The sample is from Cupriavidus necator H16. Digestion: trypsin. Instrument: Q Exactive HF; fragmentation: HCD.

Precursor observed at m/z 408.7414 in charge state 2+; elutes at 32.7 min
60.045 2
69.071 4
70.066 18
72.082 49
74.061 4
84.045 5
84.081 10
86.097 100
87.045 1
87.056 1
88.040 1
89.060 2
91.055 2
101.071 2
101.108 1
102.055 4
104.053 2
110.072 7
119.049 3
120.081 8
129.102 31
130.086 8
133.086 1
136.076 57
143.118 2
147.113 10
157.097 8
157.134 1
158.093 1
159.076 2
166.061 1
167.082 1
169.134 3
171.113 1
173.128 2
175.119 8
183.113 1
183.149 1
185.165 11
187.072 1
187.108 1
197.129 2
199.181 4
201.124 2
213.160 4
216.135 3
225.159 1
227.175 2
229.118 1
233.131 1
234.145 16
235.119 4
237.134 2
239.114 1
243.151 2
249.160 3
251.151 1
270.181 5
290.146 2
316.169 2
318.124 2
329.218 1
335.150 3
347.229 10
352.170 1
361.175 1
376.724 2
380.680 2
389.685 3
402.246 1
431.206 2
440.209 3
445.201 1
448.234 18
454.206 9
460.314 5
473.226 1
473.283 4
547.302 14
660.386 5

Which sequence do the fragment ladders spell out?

Precursor (2+) at m/z 408.7414: neutral mass 815.468 Da.

y series, read from the C-terminus, starting from water plus a proton (19.018):
y1 175.119: +156.101 = R
y2 335.150: +160.031 = C(+57.02)
y3 448.234: +113.084 = L/I
y4 547.302: +99.068 = V
y5 660.386: +113.084 = L/I
Last y -> MH+ (whole peptide): 156.09 = maybe R, or G + V; order not shown

The b ladder begins at 1.007 (a proton) and is read from the N-terminus:
b? 157.097: +156.090 = maybe R, or G + V; order not shown
b? 270.181: +113.084 = L/I

These steps get as far as [156.090]LVLC[+57.0215]R, leaving the gaps open. Mass does not tell L from I, so L stands for either.

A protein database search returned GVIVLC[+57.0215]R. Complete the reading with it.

GV weighs 156.090, for the gap of 156.090.
Its calculated mass is 815.469 Da, and the precursor gives 815.468.

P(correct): 99%
Assigned peaks: y1 at 175.12; y2 at 335.15; y3 at 448.23; y4 at 547.30; y5 at 660.39; b2 at 157.10; b3 at 270.18; y1-NH3 at 158.09; y2-NH3 at 318.12; y3-NH3 at 431.21; a2 at 129.10; internal-VI-CO at 185.17; internal-VI at 213.16; V immonium at 72.08; L/I immonium at 86.10